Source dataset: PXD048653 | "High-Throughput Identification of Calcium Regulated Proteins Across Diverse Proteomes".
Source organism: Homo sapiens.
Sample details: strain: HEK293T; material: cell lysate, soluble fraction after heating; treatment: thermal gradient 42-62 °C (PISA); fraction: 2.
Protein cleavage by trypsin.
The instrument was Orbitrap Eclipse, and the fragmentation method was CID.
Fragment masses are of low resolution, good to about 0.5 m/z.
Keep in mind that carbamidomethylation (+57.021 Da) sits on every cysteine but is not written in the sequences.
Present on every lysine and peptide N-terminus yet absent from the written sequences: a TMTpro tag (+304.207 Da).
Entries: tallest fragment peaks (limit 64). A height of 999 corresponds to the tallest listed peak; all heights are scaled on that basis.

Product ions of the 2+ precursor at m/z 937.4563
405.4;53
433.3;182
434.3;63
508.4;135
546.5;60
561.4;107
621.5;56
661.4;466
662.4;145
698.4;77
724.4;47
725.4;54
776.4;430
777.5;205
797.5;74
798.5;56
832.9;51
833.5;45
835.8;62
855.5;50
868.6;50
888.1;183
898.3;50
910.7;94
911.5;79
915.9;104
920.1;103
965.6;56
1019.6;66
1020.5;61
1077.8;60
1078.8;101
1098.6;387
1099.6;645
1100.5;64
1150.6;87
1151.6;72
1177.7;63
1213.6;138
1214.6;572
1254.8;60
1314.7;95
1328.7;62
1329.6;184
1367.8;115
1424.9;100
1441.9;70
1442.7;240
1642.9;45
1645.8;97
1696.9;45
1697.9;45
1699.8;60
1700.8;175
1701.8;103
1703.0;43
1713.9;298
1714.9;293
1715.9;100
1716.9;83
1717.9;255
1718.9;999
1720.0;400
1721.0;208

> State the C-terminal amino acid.
Arginine (R)

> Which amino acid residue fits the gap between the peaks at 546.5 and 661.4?
Gap of 114.9 observed, consistent with residue mass 115.0 for aspartate (D).

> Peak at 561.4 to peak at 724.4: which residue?
Delta = 163.0; match: tyrosine (Y) (residue mass 163.1).

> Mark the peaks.
405.4 [a1], 433.3 [b1], 434.3 [b1 13C], 546.5 [b2], 561.4 [y5], 661.4 [b3], 662.4 [b3 13C], 724.4 [y6], 776.4 [b4], 777.5 [b4 13C], 833.5 [b5], 855.5 [y7], 1019.6 [b6], 1098.6 [y9], 1150.6 [b7], 1151.6 [b7 13C], 1213.6 [y10], 1328.7 [y11], 1699.8 [b12]

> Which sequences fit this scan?
QIDDGWMYGTVER 0.99